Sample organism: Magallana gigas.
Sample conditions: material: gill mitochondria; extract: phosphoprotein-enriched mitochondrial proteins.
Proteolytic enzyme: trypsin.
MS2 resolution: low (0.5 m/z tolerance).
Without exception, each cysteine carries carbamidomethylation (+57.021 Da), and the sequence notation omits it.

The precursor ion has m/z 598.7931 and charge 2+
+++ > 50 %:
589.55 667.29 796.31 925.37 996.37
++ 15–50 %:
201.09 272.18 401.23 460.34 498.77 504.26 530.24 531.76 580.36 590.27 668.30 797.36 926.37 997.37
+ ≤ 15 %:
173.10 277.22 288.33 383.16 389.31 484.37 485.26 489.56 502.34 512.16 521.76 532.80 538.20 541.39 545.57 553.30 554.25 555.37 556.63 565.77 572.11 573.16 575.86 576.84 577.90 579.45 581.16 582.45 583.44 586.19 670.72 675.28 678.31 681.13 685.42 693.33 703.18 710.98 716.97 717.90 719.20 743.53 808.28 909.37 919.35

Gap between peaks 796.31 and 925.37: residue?
The match is glutamate (E): gap 129.06, residue mass 129.04.

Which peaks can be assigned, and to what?
y8	996.37
precursor-H2O++	589.55
y6	796.31
y7	925.37
y5	667.29
y8++	498.77
y8 isotope	997.37
b2	201.09
y4	504.26
b5	530.24
y5 isotope	668.30
y6 isotope	797.36
y7 isotope	926.37
b3	272.18
b4	401.23
b6	693.33
b5-H2O	512.16
y3	389.31
a2	173.10
b7	808.28
b4-H2O	383.16
b6-H2O	675.28
y9++	555.37
b8	909.37
y2	288.33

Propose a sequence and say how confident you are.
SLAEEYDTIR
Confidence: firm

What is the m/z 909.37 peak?
The ion at m/z 909.37 is b8, corresponding to the first 8 residues (SLAEEYDT), charge 1+.

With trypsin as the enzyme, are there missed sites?
Missed sites: 0.

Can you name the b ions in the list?
b2, b3, b4, b5, b6, b7 and b8.

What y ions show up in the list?
y2, y3, y4, y5, y6, y7, y8 and y9.